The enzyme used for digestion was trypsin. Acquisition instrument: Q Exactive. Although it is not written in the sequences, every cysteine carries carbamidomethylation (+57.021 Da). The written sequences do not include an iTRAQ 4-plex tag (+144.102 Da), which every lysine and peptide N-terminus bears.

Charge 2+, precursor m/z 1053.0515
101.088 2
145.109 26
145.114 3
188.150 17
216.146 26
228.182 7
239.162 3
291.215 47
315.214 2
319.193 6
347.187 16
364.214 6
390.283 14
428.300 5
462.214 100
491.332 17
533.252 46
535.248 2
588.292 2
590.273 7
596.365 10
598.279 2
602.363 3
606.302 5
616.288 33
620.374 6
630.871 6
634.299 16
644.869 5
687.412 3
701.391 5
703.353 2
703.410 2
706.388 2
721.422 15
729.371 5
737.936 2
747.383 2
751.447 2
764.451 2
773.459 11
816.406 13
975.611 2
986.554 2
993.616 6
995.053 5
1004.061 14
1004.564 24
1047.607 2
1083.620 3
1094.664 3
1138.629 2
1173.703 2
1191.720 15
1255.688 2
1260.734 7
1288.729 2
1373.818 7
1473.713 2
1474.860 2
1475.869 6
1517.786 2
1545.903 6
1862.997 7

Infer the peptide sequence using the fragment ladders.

The precursor sits at m/z 1053.0515 with charge 2+, so the neutral mass is 2104.088 Da.

The y series goes from the C-terminus, and its starting value is water plus a proton (19.018):
y1 291.215: +272.197 = K(+144.10)
y2 390.283: +99.068 = V
y3 491.332: +101.049 = T
y4 620.374: +129.042 = E
y5 721.422: +101.048 = T
y6 993.616: +272.194 = K(+144.10)
y7 1094.664: +101.048 = T
y8 1191.720: +97.056 = P
Last y -> MH+ (whole peptide): 913.38 = a stretch that the mass alone does not identify

b ions in order from the N-terminus, measured from a proton (1.007):
b1 216.146: +215.139 = A with the terminal +144.10
b2 347.187: +131.041 = M
b3 462.214: +115.027 = D
b4 533.252: +71.038 = A
b5 634.299: +101.047 = T
b6 747.383: +113.084 = L/I

Given the precursor mass, the b ion at 747.383 and the y ion at 1191.720 break bonds that are 167.00 apart: S(+79.97)

It matches AMDATLS(+79.97)PTKTETVK, which is 2104.085 Da by calculation. The ladders do not distinguish L from I.

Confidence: 0.99
Marked peaks:
291.22  y1
390.28  y2
491.33  y3
620.37  y4
721.42  y5
993.62  y6
1094.66  y7
1191.72  y8
596.37  y8++
216.15  b1
347.19  b2
462.21  b3
533.25  b4
634.30  b5
747.38  b6
602.36  y4-H2O
703.41  y5-H2O
975.61  y6-H2O
1173.70  y8-H2O
1260.73  y9-H3PO4
630.87  y9-H3PO4++
1373.82  y10-H3PO4
687.41  y10-H3PO4++
1474.86  y11-H3PO4
737.94  y11-H3PO4++
1545.90  y12-H3PO4
773.46  y12-H3PO4++
616.29  b5-H2O
729.37  b6-H2O
816.41  b7-H3PO4
188.15  a1
319.19  a2
606.30  a5
1004.06  prec-H3PO4++
701.39  internal-PTKTE
145.11  tag ion
1004.56  prec-H3PO4++ M+1